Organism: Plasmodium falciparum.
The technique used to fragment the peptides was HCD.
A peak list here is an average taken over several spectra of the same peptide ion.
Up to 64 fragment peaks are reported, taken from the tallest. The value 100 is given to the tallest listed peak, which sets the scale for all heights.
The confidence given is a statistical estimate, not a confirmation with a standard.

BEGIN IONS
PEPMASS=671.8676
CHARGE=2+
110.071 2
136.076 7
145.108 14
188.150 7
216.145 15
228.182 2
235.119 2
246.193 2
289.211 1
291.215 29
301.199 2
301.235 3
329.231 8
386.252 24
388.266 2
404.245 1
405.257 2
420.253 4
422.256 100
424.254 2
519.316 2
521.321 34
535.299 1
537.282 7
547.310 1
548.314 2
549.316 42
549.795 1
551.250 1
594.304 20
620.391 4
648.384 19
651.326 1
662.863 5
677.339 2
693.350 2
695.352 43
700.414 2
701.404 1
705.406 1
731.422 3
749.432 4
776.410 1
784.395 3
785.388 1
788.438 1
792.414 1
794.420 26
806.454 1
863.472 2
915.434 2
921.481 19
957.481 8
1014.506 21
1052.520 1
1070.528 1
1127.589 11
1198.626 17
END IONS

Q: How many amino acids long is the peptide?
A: 10 amino acid residues.

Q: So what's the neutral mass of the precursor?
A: Subtract 1.00728 from the m/z and multiply the result by 2: 1341.721 Da.

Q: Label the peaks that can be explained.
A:
mz,ion
291.22,y1 +K[+144.1021]
422.26,y2 +M
537.28,y3 +D
594.30,y4 +G
695.35,y5 +T
794.42,y6 +V
957.48,y7 +Y
1014.51,y8 +G
1127.59,y9 +L
216.15,b1 +[+144.1021]-A
329.23,b2 +L
386.25,b3 +G
549.32,b4 +Y
648.38,b5 +V
749.43,b6 +T
806.45,b7 +G
921.48,b8 +D
1052.52,b9 +M
404.25,y2-H2O
677.34,y5-H2O
776.41,y6-H2O
731.42,b6-H2O
788.44,b7-H2O
188.15,a1
301.24,a2
521.32,a4
620.39,a5
662.86,precursor-H2O(2+)
136.08,Imm-Y
145.11,tag ion

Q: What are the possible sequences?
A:
1) [+144.1021]-ALGYVTGDMK[+144.1021]	99%

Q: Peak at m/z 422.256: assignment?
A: The signal at m/z 422.256 is annotated y2: the last 2 residues (MK), charge 1+.

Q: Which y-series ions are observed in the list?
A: y1, y2, y3, y4, y5, y6, y7, y8 and y9.